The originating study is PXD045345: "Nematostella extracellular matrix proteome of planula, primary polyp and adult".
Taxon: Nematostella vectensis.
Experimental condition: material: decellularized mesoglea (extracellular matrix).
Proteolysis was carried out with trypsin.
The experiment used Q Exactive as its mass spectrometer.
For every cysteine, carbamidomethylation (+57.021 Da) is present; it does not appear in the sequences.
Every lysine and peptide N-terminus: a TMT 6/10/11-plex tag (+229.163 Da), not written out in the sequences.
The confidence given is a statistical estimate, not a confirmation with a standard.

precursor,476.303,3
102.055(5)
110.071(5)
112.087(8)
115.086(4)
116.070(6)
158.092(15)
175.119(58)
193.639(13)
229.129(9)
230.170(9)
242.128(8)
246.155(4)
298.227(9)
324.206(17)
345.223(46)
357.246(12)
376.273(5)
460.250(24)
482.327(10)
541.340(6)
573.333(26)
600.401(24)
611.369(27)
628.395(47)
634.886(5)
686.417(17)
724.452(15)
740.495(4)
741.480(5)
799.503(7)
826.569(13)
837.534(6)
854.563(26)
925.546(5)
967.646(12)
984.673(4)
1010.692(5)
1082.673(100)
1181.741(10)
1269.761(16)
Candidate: RLEILLDVAR - very strong, 99%
Modifications: only the fixed ones; Chemical formula: C61[13C]4H116N17[15N]O17; Calculated mass: 1425.8870 Da; Share of listed intensity explained: 83%; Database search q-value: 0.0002; Protein: Dual serine/threonine and tyrosine protein kinase (NEMVEDRAFT_v1g79816, A7RG13); Protein positions: 56-65; Protein's organism: Nematostella vectensis; Precursor neutral mass: 1425.887 Da; Stretches of unproven order: L2-E3
Assigned peaks: 102.055 Imm-E, 112.087 Imm-R-NH3, 158.092 y(1)-NH3, 175.119 y(1), 193.639 b(1)^2, 229.129 y(2)-NH3, 230.170 whole tag, 246.155 y(2), 345.223 y(3), 460.250 y(4), 482.327 b(2)-NH3, 573.333 y(5), 600.401 a(3), 611.369 b(3)-NH3, 628.395 b(3), 686.417 y(6), 724.452 b(4)-NH3, 741.480 b(4), 799.503 y(7), 826.569 a(5), 837.534 b(5)-NH3, 854.563 b(5), 967.646 b(6), 1082.673 b(7), 1181.741 b(8)